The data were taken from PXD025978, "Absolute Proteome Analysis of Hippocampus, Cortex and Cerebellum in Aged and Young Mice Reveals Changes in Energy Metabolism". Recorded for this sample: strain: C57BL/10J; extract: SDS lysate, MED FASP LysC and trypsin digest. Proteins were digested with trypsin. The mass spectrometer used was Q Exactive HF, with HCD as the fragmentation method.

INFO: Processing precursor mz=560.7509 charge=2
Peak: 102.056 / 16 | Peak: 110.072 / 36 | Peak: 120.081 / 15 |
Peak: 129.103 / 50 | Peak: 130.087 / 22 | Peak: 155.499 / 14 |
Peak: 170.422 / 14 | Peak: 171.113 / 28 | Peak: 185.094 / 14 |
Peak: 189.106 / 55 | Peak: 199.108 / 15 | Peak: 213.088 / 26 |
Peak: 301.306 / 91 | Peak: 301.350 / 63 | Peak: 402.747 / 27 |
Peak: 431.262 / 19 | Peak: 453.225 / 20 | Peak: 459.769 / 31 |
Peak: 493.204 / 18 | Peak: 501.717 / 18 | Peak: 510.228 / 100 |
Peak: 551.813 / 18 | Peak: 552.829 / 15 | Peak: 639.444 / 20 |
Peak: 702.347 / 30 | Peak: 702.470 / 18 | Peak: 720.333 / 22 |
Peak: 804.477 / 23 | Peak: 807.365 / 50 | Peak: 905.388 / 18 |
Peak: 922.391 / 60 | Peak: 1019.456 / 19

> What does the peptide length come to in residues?
Peptide length = 10 residues.

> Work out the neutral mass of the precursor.
1119.487 Da, found by subtracting 1.00728 from the m/z and multiplying the difference by 2.

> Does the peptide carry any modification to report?
Modifications to report: none.

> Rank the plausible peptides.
{"TPDSNLDQCK": 0.99}

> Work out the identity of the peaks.
y4 493.204
y6 +NL 720.333
y7 +S 807.365
y8 +D 922.391
y9 +P 1019.456
y9++ 510.228
b2 +TP 199.108
y1-H2O 129.103
y1-NH3 130.087
y9-NH3++ 501.717
a2 171.113

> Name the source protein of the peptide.
High affinity cationic amino acid transporter 1 (Slc7a1, Q09143), residues 613 to 622.

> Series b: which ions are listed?
b2.